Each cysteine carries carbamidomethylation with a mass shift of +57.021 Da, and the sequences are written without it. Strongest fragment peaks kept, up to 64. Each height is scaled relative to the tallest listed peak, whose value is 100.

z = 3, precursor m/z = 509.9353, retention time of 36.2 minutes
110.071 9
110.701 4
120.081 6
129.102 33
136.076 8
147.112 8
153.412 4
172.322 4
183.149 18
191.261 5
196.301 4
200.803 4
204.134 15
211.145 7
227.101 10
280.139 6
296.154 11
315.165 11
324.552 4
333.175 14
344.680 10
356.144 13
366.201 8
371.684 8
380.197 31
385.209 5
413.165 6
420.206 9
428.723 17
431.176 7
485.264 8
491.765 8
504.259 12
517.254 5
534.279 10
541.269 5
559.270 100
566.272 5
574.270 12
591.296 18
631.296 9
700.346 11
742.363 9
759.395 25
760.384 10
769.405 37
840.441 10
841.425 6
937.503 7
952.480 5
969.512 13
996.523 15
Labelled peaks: 147.112 = y(1) +K, 380.197 = y(7)^2, 559.270 = b(5), 280.139 = b(5)^2, 769.405 = b(7) +PL, 385.209 = b(7)^2, 428.723 = b(8)^2 +S, 485.264 = b(9)^2 +L, 129.102 = y(1)-18, 371.684 = y(7)-17^2, 420.206 = b(8)-17^2, 504.259 = precursor-17^3, 183.149 = internal PL-28, 211.145 = internal PL, 110.071 = Imm-H
Hits:
#1 DLDKSPLSLSGHMK (highly likely)
Modifications: none | Error: +5.1 ppm | Explained intensity: 48% | Stretches of unproven order: D1-S5, P6-L7, S10-M13

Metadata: Experimental condition: strain: C57BL/6J; material: feces; treatment: 20% casein protein diet. Proteins were cut into peptides with trypsin. Instrument = Q Exactive HF; fragmentation = HCD.